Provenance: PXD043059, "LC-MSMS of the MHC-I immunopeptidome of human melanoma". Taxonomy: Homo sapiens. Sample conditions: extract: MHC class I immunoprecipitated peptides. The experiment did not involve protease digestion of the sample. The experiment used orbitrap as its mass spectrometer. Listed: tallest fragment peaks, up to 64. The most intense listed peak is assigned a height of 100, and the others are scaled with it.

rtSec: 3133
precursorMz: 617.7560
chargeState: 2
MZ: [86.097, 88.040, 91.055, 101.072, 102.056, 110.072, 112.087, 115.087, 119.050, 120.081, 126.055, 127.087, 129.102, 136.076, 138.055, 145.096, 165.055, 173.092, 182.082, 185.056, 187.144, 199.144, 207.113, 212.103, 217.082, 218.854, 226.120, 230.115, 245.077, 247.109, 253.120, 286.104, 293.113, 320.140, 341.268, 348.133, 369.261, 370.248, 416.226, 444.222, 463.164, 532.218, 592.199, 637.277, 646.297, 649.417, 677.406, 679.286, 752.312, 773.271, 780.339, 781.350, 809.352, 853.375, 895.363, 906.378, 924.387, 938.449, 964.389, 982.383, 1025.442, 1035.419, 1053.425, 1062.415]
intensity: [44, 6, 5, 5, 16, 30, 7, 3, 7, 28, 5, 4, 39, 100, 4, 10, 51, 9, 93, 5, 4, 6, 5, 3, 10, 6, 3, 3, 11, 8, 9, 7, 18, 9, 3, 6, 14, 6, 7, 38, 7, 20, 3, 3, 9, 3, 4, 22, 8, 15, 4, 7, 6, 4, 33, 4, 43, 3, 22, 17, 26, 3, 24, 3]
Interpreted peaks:
182.082	y1
253.120	y2
532.218	b4
679.286	b5
780.339	b6
895.363	b7
982.383	b8
1053.425	b9
964.389	b8-18
1035.419	b9-18
1025.442	a9
217.082	internal TD
245.077	internal ED
88.040	immonium D
102.056	immonium E
112.087	immonium R-17
120.081	immonium F
136.076	immonium Y
Ranked matches:
1) RMEDFTDSAY | 0.99
Chemical formula: C52H75N13O20S | Cleavages seen: 6 of 9 | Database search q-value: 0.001